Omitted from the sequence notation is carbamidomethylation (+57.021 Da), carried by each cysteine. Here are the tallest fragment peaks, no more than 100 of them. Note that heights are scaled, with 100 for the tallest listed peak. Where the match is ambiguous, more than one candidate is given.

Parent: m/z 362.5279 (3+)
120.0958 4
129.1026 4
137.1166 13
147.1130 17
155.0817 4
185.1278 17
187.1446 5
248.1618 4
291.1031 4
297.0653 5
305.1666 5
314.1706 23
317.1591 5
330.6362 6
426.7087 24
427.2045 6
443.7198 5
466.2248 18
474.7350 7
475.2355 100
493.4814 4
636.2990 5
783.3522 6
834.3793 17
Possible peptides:
1. K[Label:13C(6)15N(2)]PGGER[Label:13C(6)15N(4)]EER[Label:13C(6)15N(4)]: 99%
Modifications: a heavy SILAC label on K1, a heavy SILAC label on R6 and a heavy SILAC label on R9 | Chemical formula: C24[13C]18H72N6[15N]10O16 | Mass error: -0.1 ppm | Share of listed intensity explained: 66% | Cleavages seen: 5 of 8 | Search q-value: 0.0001 | Source protein: Nucleolar transcription factor 1 (UBTF, P17480) | Position in protein: 470-478 | Residues whose order the peaks leave open: G3-E5, R6-E7
Assigned peaks: {"y1": 185.1278, "y2": 314.1706, "y4²⁺": 305.1666, "y7²⁺": 426.7087, "y8²⁺": 475.2355, "y8³⁺": 317.1591, "y8-H2O²⁺": 466.2248, "PG internal": 155.0817, "PGGER[Label:13C(6)15N(4)]E internal": 636.2990}

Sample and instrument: Sample source (organism): Homo sapiens. Conditions of this sample: strain: HEK293T; material: nuclear extract pull-down; extract: mononucleosome pull-down, in-gel digest; bait: H2AK119ub1 mononucleosome and unmodified H2A mononucleosome mixed. Proteins were cut into peptides with trypsin. Acquired on Q Exactive with HCD.